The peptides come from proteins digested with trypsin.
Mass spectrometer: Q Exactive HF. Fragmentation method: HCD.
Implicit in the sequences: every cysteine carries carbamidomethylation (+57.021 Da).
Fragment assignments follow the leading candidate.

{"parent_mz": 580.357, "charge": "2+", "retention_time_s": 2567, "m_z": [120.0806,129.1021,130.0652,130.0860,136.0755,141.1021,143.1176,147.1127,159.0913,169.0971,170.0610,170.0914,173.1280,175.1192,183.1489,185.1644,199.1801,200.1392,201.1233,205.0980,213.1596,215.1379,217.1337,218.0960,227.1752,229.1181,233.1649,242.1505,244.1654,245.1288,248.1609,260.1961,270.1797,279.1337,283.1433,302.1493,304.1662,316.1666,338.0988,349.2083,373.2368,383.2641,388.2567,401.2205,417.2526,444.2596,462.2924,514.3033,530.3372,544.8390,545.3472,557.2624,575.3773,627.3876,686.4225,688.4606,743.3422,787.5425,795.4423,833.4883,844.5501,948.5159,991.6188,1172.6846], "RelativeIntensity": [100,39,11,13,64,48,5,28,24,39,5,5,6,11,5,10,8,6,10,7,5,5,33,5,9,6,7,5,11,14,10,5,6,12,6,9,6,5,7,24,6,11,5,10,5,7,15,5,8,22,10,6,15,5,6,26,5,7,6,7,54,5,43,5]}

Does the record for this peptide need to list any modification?
None to report.

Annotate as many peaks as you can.
y1 +K 147.1127, y2 +T 248.1609, y3 +T 349.2083, y4 +I 462.2924, y5 +L 575.3773, y6 +I 688.4606, y8 +GV 844.5501, y9 +F 991.6188, y10++ +P 544.8390, b2 +AP 169.0971, b3 +F 316.1666, y1-H2O 129.1021, y1-NH3 130.0860, a2 141.1021, int. VI-CO 185.1644, int. IL-CO 199.1801, int. FG 205.0980, int. VI 213.1596, int. IT 215.1379, int. PF-CO 217.1337, int. IL 227.1752, int. PF 245.1288, int. GVI 270.1797, int. PFG 302.1493, int. FGV 304.1662, int. GVIL 383.2641, int. PFGV 401.2205, int. FGVI 417.2526, int. PFGVI 514.3033, int. PFGVIL 627.3876, imm(F) 120.0806

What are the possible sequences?
APFGVILITTK
Match probability: 99%

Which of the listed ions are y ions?
y1, y2, y3, y4, y5, y6, y8, y9 and y10.

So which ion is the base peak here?
Ion imm(F) is the peak at m/z 120.0806: the immonium ion of phenylalanine.

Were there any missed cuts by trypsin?
Missed sites: 0.

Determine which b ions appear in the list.
b2 and b3.